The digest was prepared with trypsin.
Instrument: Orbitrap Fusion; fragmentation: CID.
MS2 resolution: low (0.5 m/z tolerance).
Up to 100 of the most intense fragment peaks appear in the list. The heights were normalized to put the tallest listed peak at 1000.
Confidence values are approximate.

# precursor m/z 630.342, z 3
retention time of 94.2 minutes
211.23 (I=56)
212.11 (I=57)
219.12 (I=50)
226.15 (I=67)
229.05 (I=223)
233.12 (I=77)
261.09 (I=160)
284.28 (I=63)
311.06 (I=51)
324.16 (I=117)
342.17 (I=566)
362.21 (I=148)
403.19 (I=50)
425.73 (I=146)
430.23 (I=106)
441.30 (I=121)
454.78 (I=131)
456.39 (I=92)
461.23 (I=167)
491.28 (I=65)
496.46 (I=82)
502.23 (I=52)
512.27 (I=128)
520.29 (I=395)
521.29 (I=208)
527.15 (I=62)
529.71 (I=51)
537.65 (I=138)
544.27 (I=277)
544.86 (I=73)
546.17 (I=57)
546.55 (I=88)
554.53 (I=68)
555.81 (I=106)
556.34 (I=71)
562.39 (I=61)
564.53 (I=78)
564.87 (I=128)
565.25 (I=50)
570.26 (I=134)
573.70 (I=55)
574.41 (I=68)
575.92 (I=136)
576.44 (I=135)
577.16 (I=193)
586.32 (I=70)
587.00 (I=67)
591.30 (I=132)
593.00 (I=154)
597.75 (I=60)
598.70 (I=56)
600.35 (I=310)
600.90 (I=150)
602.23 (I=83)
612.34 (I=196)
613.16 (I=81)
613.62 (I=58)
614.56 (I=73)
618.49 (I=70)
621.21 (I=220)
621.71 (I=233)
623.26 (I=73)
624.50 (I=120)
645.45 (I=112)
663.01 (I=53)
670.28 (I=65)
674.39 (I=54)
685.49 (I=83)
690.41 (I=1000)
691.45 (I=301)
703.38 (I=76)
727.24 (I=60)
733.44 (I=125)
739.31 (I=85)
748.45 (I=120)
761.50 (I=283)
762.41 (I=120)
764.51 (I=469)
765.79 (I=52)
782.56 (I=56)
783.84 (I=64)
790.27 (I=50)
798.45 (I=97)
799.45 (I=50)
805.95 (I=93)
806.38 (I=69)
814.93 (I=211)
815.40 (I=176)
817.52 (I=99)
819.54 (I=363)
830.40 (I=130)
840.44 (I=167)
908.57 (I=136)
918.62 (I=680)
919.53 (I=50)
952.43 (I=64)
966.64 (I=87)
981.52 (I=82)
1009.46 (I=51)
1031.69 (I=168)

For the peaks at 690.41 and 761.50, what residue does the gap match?
Delta = 71.09; match: alanine (A) (residue mass 71.04).

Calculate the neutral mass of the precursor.
Neutral mass: 1888.004 Da; formula: (m/z − 1.00728) × 3.

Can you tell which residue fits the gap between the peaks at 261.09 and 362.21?
Gap 101.12: threonine (T), residue mass 101.05.

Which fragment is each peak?
212.11 → y_3^2+
520.29 → y_4
690.41 → y_6
761.50 → y_7
908.57 → y_8
454.78 → y_8^2+
764.51 → y_14^2+
814.93 → y_15^2+
261.09 → b_2
362.21 → b_3
981.52 → b_9
491.28 → b_9^2+
564.87 → b_10^2+
600.35 → b_11^2+
685.49 → b_13^2+
555.81 → b_10-18^2+
591.30 → b_11-18^2+
233.12 → a_2
624.50 → prec-18^3+
691.45 → y_6 isotope
762.41 → y_7 isotope

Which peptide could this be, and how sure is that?
YPTPKPPAEFAGLPYLK
ID confidence: near certain

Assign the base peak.
Identity of m/z 690.41: y_6 - the last 6 residues (GLPYLK), charge 1+.

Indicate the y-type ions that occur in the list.
y3, y4, y6, y7, y8, y14 and y15.

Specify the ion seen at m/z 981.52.
m/z 981.52, ion b_9, the first 9 residues (YPTPKPPAE), charge 1+.